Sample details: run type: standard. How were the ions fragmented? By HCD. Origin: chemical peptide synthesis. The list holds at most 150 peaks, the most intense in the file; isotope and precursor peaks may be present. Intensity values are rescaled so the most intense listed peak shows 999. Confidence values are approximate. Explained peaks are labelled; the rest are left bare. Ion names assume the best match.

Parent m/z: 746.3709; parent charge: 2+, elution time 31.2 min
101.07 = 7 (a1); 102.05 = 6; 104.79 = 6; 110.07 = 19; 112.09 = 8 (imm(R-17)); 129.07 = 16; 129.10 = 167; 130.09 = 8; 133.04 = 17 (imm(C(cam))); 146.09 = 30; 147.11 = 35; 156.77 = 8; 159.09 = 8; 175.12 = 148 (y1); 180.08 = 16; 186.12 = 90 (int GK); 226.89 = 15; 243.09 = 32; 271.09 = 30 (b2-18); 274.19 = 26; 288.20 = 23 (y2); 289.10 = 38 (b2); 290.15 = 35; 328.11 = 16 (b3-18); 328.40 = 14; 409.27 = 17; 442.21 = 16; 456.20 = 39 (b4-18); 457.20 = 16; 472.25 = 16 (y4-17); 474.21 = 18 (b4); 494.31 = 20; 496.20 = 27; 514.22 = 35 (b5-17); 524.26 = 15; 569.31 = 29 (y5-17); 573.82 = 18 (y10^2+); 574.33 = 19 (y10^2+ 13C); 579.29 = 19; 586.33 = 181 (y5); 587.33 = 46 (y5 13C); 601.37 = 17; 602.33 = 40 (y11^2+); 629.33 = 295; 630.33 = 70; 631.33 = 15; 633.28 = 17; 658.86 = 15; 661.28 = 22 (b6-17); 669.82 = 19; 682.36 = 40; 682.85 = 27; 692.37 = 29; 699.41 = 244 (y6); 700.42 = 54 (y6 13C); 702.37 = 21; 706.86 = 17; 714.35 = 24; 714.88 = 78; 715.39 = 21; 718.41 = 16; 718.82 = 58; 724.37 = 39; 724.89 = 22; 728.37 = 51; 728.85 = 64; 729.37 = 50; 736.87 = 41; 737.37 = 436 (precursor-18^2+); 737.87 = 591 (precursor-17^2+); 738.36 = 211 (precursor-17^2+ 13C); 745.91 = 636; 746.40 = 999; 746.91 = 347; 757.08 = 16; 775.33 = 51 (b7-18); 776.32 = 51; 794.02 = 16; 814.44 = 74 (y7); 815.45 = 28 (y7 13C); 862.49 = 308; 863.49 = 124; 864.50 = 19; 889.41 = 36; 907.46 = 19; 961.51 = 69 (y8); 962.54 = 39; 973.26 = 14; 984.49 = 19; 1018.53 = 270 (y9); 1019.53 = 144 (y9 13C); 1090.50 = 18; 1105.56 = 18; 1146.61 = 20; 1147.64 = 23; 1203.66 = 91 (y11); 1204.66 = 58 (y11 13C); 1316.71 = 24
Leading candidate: QC(cam)GKGFDLPNSIR
Conf.: firm
Modified residues: carbamidomethylation on C2
Calculated mass: 1490.7300 Da
Error: -1.8 ppm
Bonds covered: 9 of 12
Neutral mass: 1490.727 Da
Stretches of unproven order: Q1-C2, P9-S11